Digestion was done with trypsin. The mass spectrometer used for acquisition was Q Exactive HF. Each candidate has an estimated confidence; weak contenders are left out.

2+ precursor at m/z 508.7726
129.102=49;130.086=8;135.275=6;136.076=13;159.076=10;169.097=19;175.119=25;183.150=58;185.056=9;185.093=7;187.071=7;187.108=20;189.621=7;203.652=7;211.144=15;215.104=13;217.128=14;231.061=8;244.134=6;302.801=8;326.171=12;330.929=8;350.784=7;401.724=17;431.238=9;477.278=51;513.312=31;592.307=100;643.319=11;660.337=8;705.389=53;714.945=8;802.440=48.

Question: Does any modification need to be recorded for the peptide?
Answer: No.

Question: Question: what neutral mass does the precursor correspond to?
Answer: Using (m/z − 1.00728) × 2, the mass is 1015.531 Da.

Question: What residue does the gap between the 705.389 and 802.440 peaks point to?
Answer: A difference of 97.051 is observed; it matches proline (P), residue mass 97.053.

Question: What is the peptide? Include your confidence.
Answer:
  VDPLDSKSR (confidence 0.99)

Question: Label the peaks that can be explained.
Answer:
ion	m/z
y1	175.119
internal PL-CO	183.150
a2	187.108
internal PL	211.144
b2	215.104
internal DPL	326.171
y7++	401.724
y4	477.278
y5	592.307
y6	705.389
y7	802.440

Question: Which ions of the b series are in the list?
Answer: b2.

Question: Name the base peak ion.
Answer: Identity of m/z 592.307: y5 - the last 5 residues (DSKSR), charge 1+.